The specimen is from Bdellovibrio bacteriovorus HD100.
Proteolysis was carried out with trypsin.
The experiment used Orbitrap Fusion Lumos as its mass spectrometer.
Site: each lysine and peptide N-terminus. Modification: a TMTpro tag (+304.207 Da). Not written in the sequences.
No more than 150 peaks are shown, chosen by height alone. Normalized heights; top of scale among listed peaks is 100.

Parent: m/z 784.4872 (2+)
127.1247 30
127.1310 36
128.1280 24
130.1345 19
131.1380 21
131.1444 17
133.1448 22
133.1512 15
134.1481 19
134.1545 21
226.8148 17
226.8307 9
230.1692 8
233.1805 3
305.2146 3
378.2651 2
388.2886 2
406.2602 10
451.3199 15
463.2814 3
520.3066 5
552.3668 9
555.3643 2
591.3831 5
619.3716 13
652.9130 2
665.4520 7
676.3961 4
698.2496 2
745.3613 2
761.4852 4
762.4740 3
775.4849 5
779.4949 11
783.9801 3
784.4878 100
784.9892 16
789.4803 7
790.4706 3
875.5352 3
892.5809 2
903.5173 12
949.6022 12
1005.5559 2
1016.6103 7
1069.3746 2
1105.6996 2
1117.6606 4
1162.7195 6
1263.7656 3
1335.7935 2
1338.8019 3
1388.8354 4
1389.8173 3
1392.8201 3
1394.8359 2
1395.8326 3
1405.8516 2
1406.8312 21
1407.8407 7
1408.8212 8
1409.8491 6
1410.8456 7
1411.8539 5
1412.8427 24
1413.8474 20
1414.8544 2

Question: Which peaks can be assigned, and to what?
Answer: y(1) +K (451.3199), y(2) +T (552.3668), y(3) +L (665.4520), y(4) +N (779.4949), y(5) +L (892.5809), y(6) +G (949.6022), y(8) +GV (1105.6996), y(9) +G (1162.7195), b(1) +T (406.2602), b(2) +G (463.2814), b(3) +G (520.3066), b(4) +V (619.3716), b(5) +G (676.3961), b(6) +L (789.4803), b(7) +N (903.5173), b(8) +L (1016.6103), b(9) +T (1117.6606), y(4)-H2O (761.4852), y(4)-NH3 (762.4740), a(1) (378.2651), a(4) (591.3831), prec-H2O++ (775.4849), prec++ (784.4878), tag ion (305.2146), reporter (127.1247), reporter (127.1310), reporter (128.1280), reporter (130.1345), reporter (131.1380), reporter (131.1444), reporter (133.1448), reporter (133.1512), reporter (134.1481), reporter (134.1545), prec++ iso1 (784.9892)

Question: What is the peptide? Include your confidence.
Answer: TGGVGLNLTK [near certain, 99%]

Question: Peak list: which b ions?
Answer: b1, b2, b3, b4, b5, b6, b7, b8 and b9.